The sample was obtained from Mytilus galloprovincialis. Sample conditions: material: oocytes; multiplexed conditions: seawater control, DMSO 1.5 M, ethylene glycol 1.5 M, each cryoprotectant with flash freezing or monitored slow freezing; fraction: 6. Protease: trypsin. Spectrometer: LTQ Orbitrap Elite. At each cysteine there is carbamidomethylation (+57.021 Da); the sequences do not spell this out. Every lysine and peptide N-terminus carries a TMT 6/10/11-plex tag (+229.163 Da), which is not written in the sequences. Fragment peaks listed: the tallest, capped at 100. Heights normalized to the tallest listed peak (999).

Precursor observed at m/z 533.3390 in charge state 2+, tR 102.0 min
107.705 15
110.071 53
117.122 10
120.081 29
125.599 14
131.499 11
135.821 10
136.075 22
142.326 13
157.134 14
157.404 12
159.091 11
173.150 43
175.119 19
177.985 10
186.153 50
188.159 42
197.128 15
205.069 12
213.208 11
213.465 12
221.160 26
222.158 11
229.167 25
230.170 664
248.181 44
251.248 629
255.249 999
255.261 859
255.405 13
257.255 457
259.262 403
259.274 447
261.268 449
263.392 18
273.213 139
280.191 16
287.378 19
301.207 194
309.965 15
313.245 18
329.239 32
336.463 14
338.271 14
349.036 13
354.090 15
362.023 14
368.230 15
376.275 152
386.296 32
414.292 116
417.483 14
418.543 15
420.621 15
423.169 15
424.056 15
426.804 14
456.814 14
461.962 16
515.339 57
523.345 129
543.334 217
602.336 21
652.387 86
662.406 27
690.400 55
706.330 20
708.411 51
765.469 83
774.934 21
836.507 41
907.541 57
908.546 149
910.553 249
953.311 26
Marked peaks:
* 175.119 = y(1)
* 652.387 = y(5)
* 765.469 = y(6)
* 301.207 = b(1)
* 414.292 = b(2)
* 273.213 = a(1)
* 386.296 = a(2)
* 110.071 = Imm-H
* 230.170 = tag ion
Call: ALHLLNR, probability 90%
Formula: C45[13C]4H85N14[15N]O11
Calculated monoisotopic mass: 1064.6658 Da
Error: -2.2 ppm
Cleavages seen: 3 of 6
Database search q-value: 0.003
Protein match: Uncharacterized protein (MGAL_10B009073, A0A8B6HJ36)
Residues: 59-65